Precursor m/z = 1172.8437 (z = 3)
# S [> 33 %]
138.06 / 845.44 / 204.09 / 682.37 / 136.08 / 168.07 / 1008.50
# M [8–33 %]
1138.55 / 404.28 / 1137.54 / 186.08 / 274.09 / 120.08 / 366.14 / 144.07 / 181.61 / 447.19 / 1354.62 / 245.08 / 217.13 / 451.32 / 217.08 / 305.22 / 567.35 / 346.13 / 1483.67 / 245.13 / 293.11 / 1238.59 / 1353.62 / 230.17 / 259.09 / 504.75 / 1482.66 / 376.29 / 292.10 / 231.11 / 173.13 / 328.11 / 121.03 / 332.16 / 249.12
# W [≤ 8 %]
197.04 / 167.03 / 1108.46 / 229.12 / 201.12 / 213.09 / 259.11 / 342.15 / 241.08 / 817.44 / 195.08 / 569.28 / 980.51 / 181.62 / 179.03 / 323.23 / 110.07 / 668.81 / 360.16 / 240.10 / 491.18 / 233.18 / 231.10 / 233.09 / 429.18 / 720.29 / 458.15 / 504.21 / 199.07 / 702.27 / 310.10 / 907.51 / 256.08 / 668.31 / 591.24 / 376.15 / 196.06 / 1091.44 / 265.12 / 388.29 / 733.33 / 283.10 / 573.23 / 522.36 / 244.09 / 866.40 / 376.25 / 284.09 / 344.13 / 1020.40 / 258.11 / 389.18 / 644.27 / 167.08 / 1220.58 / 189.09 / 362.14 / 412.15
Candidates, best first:
1) (tmtpro)-VYDYYETDEFTVEEYSAPFSDGSEQGNA, 90%
Modifications: a TMTpro tag on the N-terminus; Formula: C150[13C]7H215N31[15N]2O59; Bonds covered: 11 of 27; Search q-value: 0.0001; Stretches of unproven order: F10-A17, P18-E24, Q25-A28
What each peak is: 120.08 -> imm. F | 136.08 -> imm. Y | 244.09 -> y3-17 | 305.22 -> whole tag | 328.11 -> int. ETD-18 | 332.16 -> int. PFS | 346.13 -> int. ETD | 376.29 -> a1 | 389.18 -> y4 | 404.28 -> b1 | 447.19 -> int. PFSD | 504.21 -> int. PFSDG | 567.35 -> b2 | 591.24 -> int. PFSDGS | 644.27 -> y7-18 | 682.37 -> b3 | 817.44 -> a4 | 845.44 -> b4 | 980.51 -> a5 | 1008.50 -> b5 | 1091.44 -> y11-17 | 1108.46 -> y11 | 1137.54 -> b6 | 1138.55 -> b6 iso1 | 1220.58 -> b7-18 | 1238.59 -> b7 | 1353.62 -> b8 | 1354.62 -> b8 iso1 | 1482.66 -> b9 | 1483.67 -> b9 iso1

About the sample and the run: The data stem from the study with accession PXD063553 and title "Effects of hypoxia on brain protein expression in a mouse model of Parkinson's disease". Sample source (organism): Mus musculus. Sample conditions: strain: C57BL/6J; material: substantia nigra; extract: phosphopeptide enrichment (Fe-NTA); method: TMTpro multiplex, Orbitrap LC-MS/MS; mixed conditions: alpha-synuclein monomer or preformed fibril injection, normoxia (21% oxygen) or hypoxia (11% oxygen). Protease used: trypsin. Note that fragmentation was by HCD.